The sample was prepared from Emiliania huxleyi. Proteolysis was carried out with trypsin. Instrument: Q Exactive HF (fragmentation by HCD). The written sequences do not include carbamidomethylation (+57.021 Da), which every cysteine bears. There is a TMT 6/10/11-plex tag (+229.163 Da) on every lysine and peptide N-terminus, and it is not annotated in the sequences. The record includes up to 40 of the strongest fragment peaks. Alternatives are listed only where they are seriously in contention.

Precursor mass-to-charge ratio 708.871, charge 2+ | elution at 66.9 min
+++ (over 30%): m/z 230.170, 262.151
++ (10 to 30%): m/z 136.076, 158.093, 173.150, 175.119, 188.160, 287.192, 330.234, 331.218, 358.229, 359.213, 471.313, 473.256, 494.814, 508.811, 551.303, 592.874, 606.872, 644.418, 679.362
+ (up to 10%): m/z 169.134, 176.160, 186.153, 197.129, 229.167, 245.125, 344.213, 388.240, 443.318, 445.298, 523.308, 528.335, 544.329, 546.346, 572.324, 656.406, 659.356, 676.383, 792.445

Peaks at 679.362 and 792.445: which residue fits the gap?
The match is leucine or isoleucine (L/I): gap 113.083, residue mass 113.084.

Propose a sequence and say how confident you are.
1. TGYQLYAESR (prob. 0.99)

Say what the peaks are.
imm Y: 136.076
y1-NH3: 158.093
y1: 175.119
intact tag: 230.170
y2-NH3: 245.125
y2: 262.151
b1: 331.218
b2: 388.240
a3: 523.308
b3: 551.303
b4: 679.362
b5: 792.445